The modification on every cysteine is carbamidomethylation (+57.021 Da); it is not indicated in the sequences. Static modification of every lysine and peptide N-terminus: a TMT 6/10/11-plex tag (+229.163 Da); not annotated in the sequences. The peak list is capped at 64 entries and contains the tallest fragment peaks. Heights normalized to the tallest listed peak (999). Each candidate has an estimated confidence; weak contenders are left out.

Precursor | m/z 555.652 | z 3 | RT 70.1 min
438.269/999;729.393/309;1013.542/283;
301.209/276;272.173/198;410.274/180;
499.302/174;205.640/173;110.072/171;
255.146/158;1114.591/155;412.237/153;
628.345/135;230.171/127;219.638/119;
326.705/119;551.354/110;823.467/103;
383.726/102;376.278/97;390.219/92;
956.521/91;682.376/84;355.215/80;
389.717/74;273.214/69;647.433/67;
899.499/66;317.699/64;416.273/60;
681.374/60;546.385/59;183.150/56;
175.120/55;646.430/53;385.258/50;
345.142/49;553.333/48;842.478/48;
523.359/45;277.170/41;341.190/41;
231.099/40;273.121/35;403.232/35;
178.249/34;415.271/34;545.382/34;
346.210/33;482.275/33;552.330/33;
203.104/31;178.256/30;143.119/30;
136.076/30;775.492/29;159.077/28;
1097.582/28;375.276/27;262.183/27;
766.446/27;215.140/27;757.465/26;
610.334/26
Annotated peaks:
imm(H)	110.07
int(TG)	159.08
y1	175.12
int(TE-CO)	203.10
int(IT)	215.14
b2^2	219.64
whole tag	230.17
int(TE)	231.10
y2-NH3	255.15
y2	272.17
int(TGGG)	273.12
a1	273.21
b1	301.21
b4-H2O^2	317.70
b4^2	326.71
int(TEN)	345.14
b5-H2O^2	346.21
b5^2	355.22
b6^2	383.73
y3	385.26
b7-H2O^2	403.23
a2	410.27
b7^2	412.24
b2	438.27
y4-NH3	482.28
y4	499.30
a3	523.36
b3	551.35
y5-H2O	610.33
y5	628.35
y6	729.39
b6	766.45
b7	823.47
y7	842.48
y8	899.50
y9	956.52
y10	1013.54
y11	1114.59
Best match: AHITGGGLTENIPR
Probability correct: 99%
Molecular formula: C69[13C]4H122N21[15N]O22; Calculated monoisotopic mass: 1663.9209 Da; Cleavages seen: 13 of 13; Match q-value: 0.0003; Protein match: Phosphoribosylformylglycinamidine cyclo-ligase (purM, B8FP03); Measured neutral mass: 1663.934 Da; Order not shown by the fragments: none

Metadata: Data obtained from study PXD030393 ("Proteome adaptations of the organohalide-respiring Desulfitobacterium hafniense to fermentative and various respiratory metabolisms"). The origin of the sample is Desulfitobacterium hafniense DCB-2. Experimental condition: strain: DCB-2; material: cells; extract: OFF-Gel peptide fraction; fraction: 09. Digestion: trypsin. Spectra from Orbitrap Fusion Lumos, fragmentation method HCD.